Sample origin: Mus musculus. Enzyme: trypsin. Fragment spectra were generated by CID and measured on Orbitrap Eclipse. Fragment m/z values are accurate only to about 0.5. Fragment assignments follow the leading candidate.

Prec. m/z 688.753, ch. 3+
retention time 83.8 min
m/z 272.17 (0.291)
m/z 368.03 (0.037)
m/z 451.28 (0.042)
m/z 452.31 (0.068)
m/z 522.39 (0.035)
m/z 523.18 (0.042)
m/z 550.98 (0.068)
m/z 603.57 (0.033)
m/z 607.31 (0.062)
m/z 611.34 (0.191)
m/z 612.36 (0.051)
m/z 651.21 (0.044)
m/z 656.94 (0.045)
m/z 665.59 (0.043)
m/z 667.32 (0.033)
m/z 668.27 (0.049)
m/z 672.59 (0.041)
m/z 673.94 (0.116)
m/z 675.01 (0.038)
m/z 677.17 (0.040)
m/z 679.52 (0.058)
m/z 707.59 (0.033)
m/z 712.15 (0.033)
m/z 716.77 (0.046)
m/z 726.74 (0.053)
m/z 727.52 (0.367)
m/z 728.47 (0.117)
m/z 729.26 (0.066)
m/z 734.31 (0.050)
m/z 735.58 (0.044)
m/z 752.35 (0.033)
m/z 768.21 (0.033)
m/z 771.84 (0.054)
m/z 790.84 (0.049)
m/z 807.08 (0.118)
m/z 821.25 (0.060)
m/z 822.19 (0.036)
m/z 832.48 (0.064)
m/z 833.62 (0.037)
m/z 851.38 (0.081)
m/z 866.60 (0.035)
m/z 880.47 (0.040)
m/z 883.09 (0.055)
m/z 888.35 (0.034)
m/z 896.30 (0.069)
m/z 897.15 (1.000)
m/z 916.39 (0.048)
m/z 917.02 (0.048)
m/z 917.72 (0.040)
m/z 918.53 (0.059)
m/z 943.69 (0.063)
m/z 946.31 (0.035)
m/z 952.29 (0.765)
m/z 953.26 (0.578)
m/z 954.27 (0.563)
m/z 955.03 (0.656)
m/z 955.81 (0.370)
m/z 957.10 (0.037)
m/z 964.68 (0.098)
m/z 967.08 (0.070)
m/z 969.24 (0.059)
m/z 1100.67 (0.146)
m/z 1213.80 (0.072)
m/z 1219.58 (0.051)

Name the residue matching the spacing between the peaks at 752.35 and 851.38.
A gap of 99.03 fits valine (V), residue mass 99.07.

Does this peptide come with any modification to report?
Yes, it bears a TMTpro tag on the N-terminus and a TMTpro tag on K8.

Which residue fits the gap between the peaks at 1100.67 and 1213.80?
A difference of 113.13 is observed; it matches leucine or isoleucine (L/I), residue mass 113.08.

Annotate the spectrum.
272.17 → y2
611.34 → y5
522.39 → y6 2+
1100.67 → y7
550.98 → y7 2+
1213.80 → y8
607.31 → y8 2+
656.94 → y9 2+
707.59 → y10 2+
807.08 → y12 2+
452.31 → b1
752.35 → b4
851.38 → b5
964.68 → b6
727.52 → b8 2+
832.48 → b10 2+
897.15 → b11 2+
612.36 → y5 M+1

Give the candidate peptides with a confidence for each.
(+304.21)-FAQTVIGK(+304.21)PIEPR
Confidence: 0.99
Alternative assignments: none in contention

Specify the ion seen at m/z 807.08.
The signal at m/z 807.08 corresponds to y12 2+, namely the last 12 residues (AQTVIGKPIEPR), charge 2+.

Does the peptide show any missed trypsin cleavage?
No site was missed.

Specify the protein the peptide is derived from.
Peroxisomal bifunctional enzyme (Ehhadh, Q9DBM2), residues 182 to 194.

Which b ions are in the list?
b1, b4, b5, b6, b8, b10 and b11.